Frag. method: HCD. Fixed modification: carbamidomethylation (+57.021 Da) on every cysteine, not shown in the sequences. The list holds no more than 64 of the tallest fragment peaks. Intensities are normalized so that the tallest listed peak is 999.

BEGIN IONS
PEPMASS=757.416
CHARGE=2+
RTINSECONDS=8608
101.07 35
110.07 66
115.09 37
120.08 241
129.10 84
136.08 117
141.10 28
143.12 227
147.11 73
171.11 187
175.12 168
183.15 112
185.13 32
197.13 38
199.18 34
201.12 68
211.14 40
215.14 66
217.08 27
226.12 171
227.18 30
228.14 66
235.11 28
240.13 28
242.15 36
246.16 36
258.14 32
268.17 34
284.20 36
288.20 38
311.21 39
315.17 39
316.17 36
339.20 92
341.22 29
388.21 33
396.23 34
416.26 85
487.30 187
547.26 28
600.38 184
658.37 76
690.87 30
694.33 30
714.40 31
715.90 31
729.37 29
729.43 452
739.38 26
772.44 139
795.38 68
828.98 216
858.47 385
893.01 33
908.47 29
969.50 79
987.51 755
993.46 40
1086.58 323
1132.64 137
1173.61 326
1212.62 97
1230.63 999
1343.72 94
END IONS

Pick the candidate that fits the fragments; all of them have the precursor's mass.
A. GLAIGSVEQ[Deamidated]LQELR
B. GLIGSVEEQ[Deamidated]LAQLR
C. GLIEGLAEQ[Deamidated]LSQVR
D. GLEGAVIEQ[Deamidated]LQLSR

B fits best.

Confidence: confident
What each peak is:
imm(Q) 101.07
a2 143.12
b2 171.11
y1 175.12
internal LA 185.13
internal LI-CO 199.18
internal LI 227.18
internal IGS-H2O 240.13
internal QL 242.15
internal IGS 258.14
b3 284.20
y2 288.20
b4 341.22
y3 416.26
y4 487.30
y5 600.38
y7 858.47
y8-H2O 969.50
y8 987.51
y9 1086.58
y10 1173.61
y11-H2O 1212.62
y11 1230.63
y12 1343.72